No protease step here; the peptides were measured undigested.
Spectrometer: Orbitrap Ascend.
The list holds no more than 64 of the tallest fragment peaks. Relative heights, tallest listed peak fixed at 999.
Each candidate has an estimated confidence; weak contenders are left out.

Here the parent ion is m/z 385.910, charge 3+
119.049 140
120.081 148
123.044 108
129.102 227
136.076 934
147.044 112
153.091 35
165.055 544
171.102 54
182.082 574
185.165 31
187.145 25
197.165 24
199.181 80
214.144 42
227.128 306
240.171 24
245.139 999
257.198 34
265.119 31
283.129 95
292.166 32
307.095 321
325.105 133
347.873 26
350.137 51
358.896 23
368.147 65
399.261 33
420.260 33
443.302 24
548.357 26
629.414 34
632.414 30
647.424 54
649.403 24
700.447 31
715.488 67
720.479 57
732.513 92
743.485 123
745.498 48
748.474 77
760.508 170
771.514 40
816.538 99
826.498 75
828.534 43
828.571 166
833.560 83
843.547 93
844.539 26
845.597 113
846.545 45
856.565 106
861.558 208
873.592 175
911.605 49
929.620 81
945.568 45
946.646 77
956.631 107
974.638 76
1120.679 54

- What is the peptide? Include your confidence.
  #1 KKYKVLLTY (confident, 99%)

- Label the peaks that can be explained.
  Y immonium (136.076), y1 (182.082), b2(2+) (129.102), b7 (873.592), b6 (760.508), b6-NH3 (743.485), a7 (845.597), b8-H2O (956.631), b7-NH3 (856.565), y2 (283.129), a6 (732.513), a8 (946.646), b8 (974.638), b5 (647.424), b5-H2O (629.414), b2 (257.198), b3 (420.260), y2-H2O (265.119), b4 (548.357), b2-NH3 (240.171)

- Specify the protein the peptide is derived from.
  Guanylyl cyclase C (GUCY2C, P25092), residues 389 to 397.